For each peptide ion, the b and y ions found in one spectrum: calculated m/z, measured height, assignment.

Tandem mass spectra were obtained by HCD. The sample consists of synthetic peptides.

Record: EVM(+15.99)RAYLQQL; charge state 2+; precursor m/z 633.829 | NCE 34
[132.102:345] "y1"
[229.118:132] "b2"
[260.160:351] "y2"
[532.255:122] "b4"
[603.292:198] "b5"
[766.355:810] "b6"
[879.439:872] "b7"
[1007.498:999] "b8"

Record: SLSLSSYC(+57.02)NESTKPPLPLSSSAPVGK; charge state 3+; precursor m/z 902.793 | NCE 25
[147.113:15] "y1"
[201.123:742] "b2"
[204.134:96] "y2"
[288.155:669] "b3"
[303.203:7] "y3"
[400.255:320] "y4"
[401.239:105] "b4"
[471.293:47] "y5"
[471.766:347] "y10^2"
[488.271:128] "b5"
[528.308:5] "y11^2"
[558.325:39] "y6"
[575.304:22] "b6"
[576.835:14] "y12^2"
[625.361:798] "y13^2"
[645.357:59] "y7"
[689.409:134] "y14^2"
[729.332:11] "b13^2"
[732.389:137] "y8"
[738.367:16] "b7"
[739.932:52] "y15^2"
[777.859:11] "b14^2"
[783.448:151] "y16^2"
[826.385:5] "b15^2"
[845.473:34] "y9"
[847.970:62] "y17^2"
[882.927:20] "b16^2"
[898.398:11] "b8"
[904.991:142] "y18^2"
[942.525:492] "y10"
[985.007:301] "y19^2"
[987.996:6] "b18^2"
[1012.440:11] "b9"
[1055.609:16] "y11"
[1066.538:281] "y20^2"
[1110.054:472] "y21^2"
[1141.483:35] "b10"
[1152.662:87] "y12"
[1153.570:808] "y22^2"
[1154.062:999] "b22^2"
[1202.589:9] "b23^2"
[1210.112:158] "y23^2"
[1228.515:9] "b11"
[1249.715:351] "y13"
[1253.628:438] "y24^2"
[1329.563:18] "b12"
[1377.810:16] "y14"
[1457.658:38] "b13"
[1764.847:23] "b16"

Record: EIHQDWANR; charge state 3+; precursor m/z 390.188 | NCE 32
[175.119:494] "y1"
[289.162:449] "y2"
[360.199:999] "y3"
[380.193:43] "b3"
[463.715:27] "y7^2"
[546.278:123] "y4"
[623.278:27] "b5"
[661.305:42] "y5"
[789.364:40] "y6"

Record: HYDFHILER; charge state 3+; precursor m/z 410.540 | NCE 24
[175.119:165] "y1"
[265.668:37] "y4^2"
[301.130:106] "b2"
[304.162:117] "y2"
[334.198:314] "y5^2"
[350.646:610] "b5^2"
[407.188:127] "b6^2"
[407.732:679] "y6^2"
[416.156:433] "b3"
[417.246:999] "y3"
[463.730:27] "b7^2"
[465.246:127] "y7^2"
[528.251:26] "b8^2"
[530.330:983] "y4"
[546.777:386] "y8^2"
[563.225:482] "b4"
[667.389:69] "y5"
[700.284:247] "b5"
[813.368:4] "b6"
[814.457:23] "y6"
[929.484:12] "y7"

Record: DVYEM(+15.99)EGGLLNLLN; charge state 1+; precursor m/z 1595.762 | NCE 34
[133.061:34] "y1"
[215.103:109] "b2"
[246.145:106] "y2"
[378.166:251] "b3"
[473.272:72] "y4"
[507.209:408] "b4"
[654.244:363] "b5"
[783.287:299] "b6"
[840.308:187] "b7"
[897.329:999] "b8"
[1010.414:851] "b9"
[1123.498:242] "b10"
[1237.541:105] "b11"
[1350.625:267] "b12"

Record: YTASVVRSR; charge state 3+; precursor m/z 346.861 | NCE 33
[175.119:750] "y1"
[262.151:116] "y2"
[308.698:47] "y5^2"
[352.214:278] "y6^2"
[387.733:651] "y7^2"
[438.257:999] "y8^2"
[517.320:57] "y4"
[703.421:70] "y6"

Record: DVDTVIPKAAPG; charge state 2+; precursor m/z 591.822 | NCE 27
[173.092:803] "y2"
[215.103:316] "b2"
[244.129:38] "y3"
[270.661:5] "y6^2"
[315.166:7] "y4"
[327.203:6] "y7^2"
[330.130:183] "b3"
[427.261:6] "y9^2"
[431.177:353] "b4"
[443.261:31] "y5"
[470.261:7] "b9^2"
[484.774:4] "y10^2"
[505.779:3] "b10^2"
[530.246:270] "b5"
[540.314:999] "y6"
[643.330:146] "b6"
[653.398:653] "y7"
[740.383:4] "b7"
[752.466:185] "y8"
[853.514:111] "y9"
[939.515:51] "b9"
[968.541:224] "y10"
[1010.552:243] "b10"

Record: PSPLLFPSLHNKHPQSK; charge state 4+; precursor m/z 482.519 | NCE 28
[147.113:32] "y1"
[185.092:160] "b2"
[230.132:35] "y4^2"
[234.145:27] "y2"
[282.145:16] "b3"
[298.661:17] "y5^2"
[325.842:16] "y8^3"
[362.203:9] "y3"
[395.229:214] "b4"
[419.730:21] "y7^2"
[424.898:332] "y11^3"
[459.256:213] "y4"
[473.921:58] "y12^3"
[488.260:97] "y8^2"
[508.313:380] "b5"
[511.616:9] "y13^3"
[544.802:138] "y9^2"
[545.308:64] "b10^2"
[581.662:137] "y15^3"
[588.318:184] "y10^2"
[594.321:8] "b16^3"
[596.315:66] "y5"
[610.672:15] "y16^3"
[636.844:999] "y11^2"
[655.381:76] "b6"
[666.377:52] "b12^2"
[710.378:161] "y12^2"
[724.410:24] "y6"
[766.920:155] "y13^2"
[823.462:61] "y14^2"
[838.453:48] "y7"
[839.466:21] "b8"
[975.512:22] "y8"
[1088.596:17] "y9"

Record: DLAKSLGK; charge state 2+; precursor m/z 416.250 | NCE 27
[147.113:356] "y1"
[204.134:161] "y2"
[229.118:371] "b2"
[300.155:40] "b3"
[302.195:110] "y6^2"
[317.218:61] "y3"
[358.737:410] "y7^2"
[404.250:239] "y4"
[532.345:282] "y5"
[603.382:999] "y6"
[685.388:44] "b7"

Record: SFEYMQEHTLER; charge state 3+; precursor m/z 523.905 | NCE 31
[175.119:168] "y1"
[235.108:467] "b2"
[304.162:100] "y2"
[328.180:35] "y5^2"
[364.150:109] "b3"
[392.701:21] "y6^2"
[417.246:105] "y3"
[456.730:152] "y7^2"
[518.293:306] "y4"
[522.251:737] "y8^2"
[603.782:860] "y9^2"
[655.352:496] "y5"
[668.304:999] "y10^2"
[741.838:83] "y11^2"
[784.395:497] "y6"
[912.453:541] "y7"
[1043.494:266] "y8"

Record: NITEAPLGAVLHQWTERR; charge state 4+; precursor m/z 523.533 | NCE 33
[166.114:19] "y2^2"
[175.119:75] "y1"
[228.134:143] "b2"
[329.182:24] "b3"
[331.220:33] "y2"
[432.570:19] "y10^3"
[451.578:38] "y11^3"
[489.272:31] "y12^3"
[506.757:106] "y7^2"
[521.623:404] "y13^3"
[529.262:31] "b5"
[545.302:52] "y14^3"
[563.299:124] "y8^2"
[612.833:136] "y9^2"
[648.352:120] "y10^2"
[676.863:913] "y11^2"
[733.405:552] "y12^2"
[781.931:999] "y13^2"
[817.450:583] "y14^2"
[881.971:53] "y15^2"

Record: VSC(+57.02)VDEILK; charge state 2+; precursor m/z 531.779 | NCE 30
[147.113:430] "y1"
[187.108:484] "b2"
[260.197:202] "y2"
[347.138:72] "b3"
[373.281:53] "y3"
[438.728:475] "y7^2"
[482.244:291] "y8^2"
[502.324:82] "y4"
[617.350:515] "y5"
[716.419:527] "y6"
[876.450:719] "y7"
[963.482:999] "y8"

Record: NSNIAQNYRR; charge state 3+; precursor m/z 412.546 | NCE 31
[175.119:211] "y1"
[202.082:222] "b2"
[247.645:15] "y3^2"
[304.667:60] "y4^2"
[316.125:18] "b3"
[331.220:13] "y2"
[368.696:350] "y5^2"
[404.215:999] "y6^2"
[460.757:559] "y7^2"
[494.283:15] "y3"
[517.778:575] "y8^2"
[561.294:508] "y9^2"
[608.326:30] "y4"
[736.385:30] "y5"
[807.422:52] "y6"
[920.506:5] "y7"

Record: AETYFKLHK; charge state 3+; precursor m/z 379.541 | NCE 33
[147.113:999] "y1"
[201.087:406] "b2"
[284.172:936] "y2"
[302.135:50] "b3"
[336.713:175] "y5^2"
[397.256:615] "y3"
[418.245:276] "y6^2"
[525.351:606] "y4"
[672.419:923] "y5"
[835.482:162] "y6"
[936.530:49] "y7"